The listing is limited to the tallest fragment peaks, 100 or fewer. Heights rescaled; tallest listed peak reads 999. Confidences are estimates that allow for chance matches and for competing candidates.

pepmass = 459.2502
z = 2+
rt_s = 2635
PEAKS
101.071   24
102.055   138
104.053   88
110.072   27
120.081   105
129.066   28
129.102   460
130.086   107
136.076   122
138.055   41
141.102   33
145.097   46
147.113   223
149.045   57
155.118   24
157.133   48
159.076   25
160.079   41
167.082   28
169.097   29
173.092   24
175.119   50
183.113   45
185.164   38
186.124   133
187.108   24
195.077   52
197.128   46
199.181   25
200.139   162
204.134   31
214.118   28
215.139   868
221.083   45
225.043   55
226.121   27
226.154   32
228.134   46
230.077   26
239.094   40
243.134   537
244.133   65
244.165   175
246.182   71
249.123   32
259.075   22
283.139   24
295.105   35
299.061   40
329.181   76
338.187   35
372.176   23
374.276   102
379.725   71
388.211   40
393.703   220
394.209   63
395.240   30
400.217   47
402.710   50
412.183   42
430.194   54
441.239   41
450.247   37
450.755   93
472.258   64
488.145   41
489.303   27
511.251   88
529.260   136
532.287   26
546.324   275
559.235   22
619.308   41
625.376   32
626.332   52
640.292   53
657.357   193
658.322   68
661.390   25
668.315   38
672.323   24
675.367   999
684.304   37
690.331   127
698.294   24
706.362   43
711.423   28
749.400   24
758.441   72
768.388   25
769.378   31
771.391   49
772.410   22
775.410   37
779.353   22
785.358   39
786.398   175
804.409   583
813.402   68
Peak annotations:
* 147.113 = y1
* 246.182 = y2
* 374.276 = y3
* 489.303 = y4
* 546.324 = y5
* 675.367 = y6
* 338.187 = y6^2+
* 804.409 = y7
* 402.710 = y7^2+
* 243.134 = b2
* 372.176 = b3
* 672.323 = b6
* 771.391 = b7
* 129.102 = y1-18
* 130.086 = y1-17
* 657.357 = y6-18
* 329.181 = y6-18^2+
* 786.398 = y7-18
* 393.703 = y7-18^2+
* 215.139 = a2
* 450.247 = parent-18^2+
* 400.217 = int GDKV
* 430.194 = int EGDK
* 102.055 = imm(E)
ID: LEEGDKVK - near certain, 99%
Monoisotopic mass: 916.4866 Da
Precursor error: -0.8 ppm
Explained intensity: 59%
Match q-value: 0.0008
Protein match: Translation initiation factor IF-3 (infC, A0A6N2RVD3)
Measured neutral mass: 916.486 Da
Specificity: one end was not made by the enzyme
Residues the ladder does not order: none

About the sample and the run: Enzyme: trypsin. Acquisition details: instrument Orbitrap Exploris 480, fragmentation HCD.